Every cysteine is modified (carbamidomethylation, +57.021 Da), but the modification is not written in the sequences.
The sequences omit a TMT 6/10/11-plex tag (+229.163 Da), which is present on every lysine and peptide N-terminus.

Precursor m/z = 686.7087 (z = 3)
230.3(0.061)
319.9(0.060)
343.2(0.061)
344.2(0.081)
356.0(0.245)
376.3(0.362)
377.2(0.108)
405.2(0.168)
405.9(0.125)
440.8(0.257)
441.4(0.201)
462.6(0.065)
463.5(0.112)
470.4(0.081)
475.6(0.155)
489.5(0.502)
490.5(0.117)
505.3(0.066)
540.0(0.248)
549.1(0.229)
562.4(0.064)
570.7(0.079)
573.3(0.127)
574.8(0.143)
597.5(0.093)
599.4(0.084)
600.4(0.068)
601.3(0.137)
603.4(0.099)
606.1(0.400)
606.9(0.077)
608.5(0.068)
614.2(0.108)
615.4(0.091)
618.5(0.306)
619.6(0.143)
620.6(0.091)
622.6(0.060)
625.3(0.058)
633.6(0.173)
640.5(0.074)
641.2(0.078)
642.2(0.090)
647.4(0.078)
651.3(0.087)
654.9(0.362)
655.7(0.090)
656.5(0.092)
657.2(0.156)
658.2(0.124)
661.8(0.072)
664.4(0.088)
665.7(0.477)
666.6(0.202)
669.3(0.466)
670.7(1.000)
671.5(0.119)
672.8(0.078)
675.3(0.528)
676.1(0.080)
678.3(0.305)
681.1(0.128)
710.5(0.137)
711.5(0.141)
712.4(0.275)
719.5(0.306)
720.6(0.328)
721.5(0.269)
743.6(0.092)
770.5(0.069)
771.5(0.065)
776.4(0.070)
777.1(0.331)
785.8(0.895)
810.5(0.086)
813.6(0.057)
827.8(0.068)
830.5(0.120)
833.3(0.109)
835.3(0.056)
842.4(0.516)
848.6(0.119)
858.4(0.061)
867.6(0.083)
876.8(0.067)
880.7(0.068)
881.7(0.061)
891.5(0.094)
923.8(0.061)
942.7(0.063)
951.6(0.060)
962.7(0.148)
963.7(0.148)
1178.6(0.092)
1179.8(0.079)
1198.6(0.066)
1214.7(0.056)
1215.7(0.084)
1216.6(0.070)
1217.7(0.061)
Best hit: ELTHVASENETELK
Confidence: 0.98
Formula: C83[13C]8H150N20[15N]2O31
Monoisotopic mass: 2057.1046 Da
Precursor mass error: -0.2 ppm
Explained intensity: 43%
Bond coverage: 10 of 13
Protein: Transport and Golgi organization protein 6 homolog (TANGO6, Q9C0B7)
Protein's organism: Homo sapiens
Explained peaks:
y1 +K: 376.3
y2 +L: 489.5
y3 +E: 618.5
y4 +T: 719.5
y5 +E: 848.6
y6 +N: 962.7
y8 +SE: 1178.6
y9^2 +A: 625.3
y10^2 +V: 675.3
y11^2 +H: 743.6
b3 +ELT: 573.3
b4 +H: 710.5
b4^2: 356.0
b5^2 +V: 405.2
b6 +A: 880.7
b6^2: 440.8
b8^2 +SE: 549.1
b9^2 +N: 606.1
b10^2 +E: 670.7
b12^2 +TE: 785.8
y5-H2O: 830.5
b8-H2O^2: 540.0
p-H2O^3: 681.1
y1 M+1: 377.2
y2 M+1: 490.5
y3 M+1: 619.6
y8 M+1: 1179.8

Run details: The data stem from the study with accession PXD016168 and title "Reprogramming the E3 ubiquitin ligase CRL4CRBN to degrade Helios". Species sampled: Homo sapiens. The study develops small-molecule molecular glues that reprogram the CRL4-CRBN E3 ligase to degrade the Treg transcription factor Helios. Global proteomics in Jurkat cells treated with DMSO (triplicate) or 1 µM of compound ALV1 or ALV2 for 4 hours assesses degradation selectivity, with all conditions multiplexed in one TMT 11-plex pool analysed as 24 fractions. Recorded for this sample: run type: fraction series; strain: Jurkat; material: cells; health: T-cell acute lymphoblastic leukemia cell line; time: 4 hours; tmt channels: vehicle (DMSO) x3, ALV1 1 µM, ALV2 1 µM; fraction: 20. The proteins underwent trypsin digestion. Fragmentation by CID; spectra measured on Orbitrap Fusion Lumos. MS2 resolution: low (0.5 m/z tolerance).